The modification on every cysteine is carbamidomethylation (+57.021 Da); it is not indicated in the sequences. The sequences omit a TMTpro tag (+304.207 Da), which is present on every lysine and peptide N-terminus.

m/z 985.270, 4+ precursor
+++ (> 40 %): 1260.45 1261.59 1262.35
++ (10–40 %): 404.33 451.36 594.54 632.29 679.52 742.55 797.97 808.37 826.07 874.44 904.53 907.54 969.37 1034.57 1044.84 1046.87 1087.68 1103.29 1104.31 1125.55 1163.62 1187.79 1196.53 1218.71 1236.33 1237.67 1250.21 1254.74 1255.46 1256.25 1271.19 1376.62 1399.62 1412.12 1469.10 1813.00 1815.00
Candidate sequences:
1. VNNNQQNAACEWLLGDRKPSPEELDK | 99%
Monoisotopic mass: 3937.0574 Da; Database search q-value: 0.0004; Taxon: Homo sapiens; Observed mass: 3937.051 Da; Residues whose order the peaks leave open: N4-Q5, A9-C10, W12-L13, L14-R17, P19-S20, P21-E22, L24-D25
Peak assignments: {"b1": 404.33, "y1": 451.36, "b8(2+)": 594.54, "b3": 632.29, "y3": 679.52, "y15(3+)": 797.97, "y4": 808.37, "y9(2+)": 826.07, "b5": 874.44, "b18(3+)": 907.54, "y6": 1034.57, "y13(2+)": 1046.87, "y14(2+) or y23(3+)": 1103.29, "b25(3+)": 1163.62, "y15(2+)": 1196.53, "y8": 1218.71, "y16(2+)": 1260.45, "y18(2+)": 1376.62, "y19(2+)": 1412.12, "y20(2+)": 1469.10}

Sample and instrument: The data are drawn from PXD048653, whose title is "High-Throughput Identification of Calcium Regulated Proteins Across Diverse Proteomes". Taxonomy: Homo sapiens. Sample conditions: strain: HEK293T; material: cell lysate, soluble fraction after heating; treatment: thermal gradient 42-62 °C (PISA); fraction: 3. The protease here was trypsin. Instrument: Orbitrap Eclipse, CID. Low-resolution MS/MS; allow 0.5 m/z on fragment masses.